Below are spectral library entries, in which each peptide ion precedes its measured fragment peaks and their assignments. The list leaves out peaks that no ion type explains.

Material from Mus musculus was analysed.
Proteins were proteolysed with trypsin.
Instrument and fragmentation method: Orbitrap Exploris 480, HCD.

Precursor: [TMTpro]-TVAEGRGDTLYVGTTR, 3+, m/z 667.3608
136.075	333	Y immonium
158.092	252	y1-NH3+
175.118	953	y1+
305.213	263	whole tag
406.261	221	b1+
417.207	312	y4-NH3+
434.233	307	y4+
505.329	218	b2+
533.300	459	y5+
576.365	252	b3+
648.336	999	y12++
661.357	251	precursor-H2O+++
696.363	429	y6+
734.389	307	b11++
734.890	421	b11++ isotope
809.446	265	y7+
812.433	221	b13++
910.494	877	y8+
1082.544	520	y10+
1083.546	565	y10+ isotope
1478.725	294	y14-NH3+
Est. probability: 99%

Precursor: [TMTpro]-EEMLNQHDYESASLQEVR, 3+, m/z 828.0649
158.092	100	y1-NH3+
175.118	439	y1+
228.133	86	internal LN
253.092	282	internal HD
257.160	111	y2-NH3+
274.186	460	y2+
403.229	66	y3+
434.256	165	b1+
531.287	133	y4+
535.305	71	a2+
563.299	621	b2+
593.794	68	b7++
627.344	54	y5-NH3+
642.796	157	b8-NH3++
644.370	147	y5+
651.308	436	b8++
666.344	109	a3+
694.339	999	b3+
717.334	97	y12++
717.835	154	y12++ isotope
731.401	233	y6+
732.843	103	b9++
733.340	103	b9++ isotope
779.429	99	a4+
802.438	344	y7+
807.422	579	b4+
889.470	646	y8+
893.469	104	a5+
910.907	64	b13-H2O++
911.405	128	b13-NH3++
921.465	538	b5+
1000.502	102	y9-H2O+
1018.513	573	y9+
1021.528	117	a6+
1049.523	352	b6+
1181.575	796	y10+
1279.588	93	y11-NH3+
1296.602	962	y11+
1433.660	367	y12+
1544.694	72	y13-NH3+
1675.766	87	y14+
Est. probability: 99%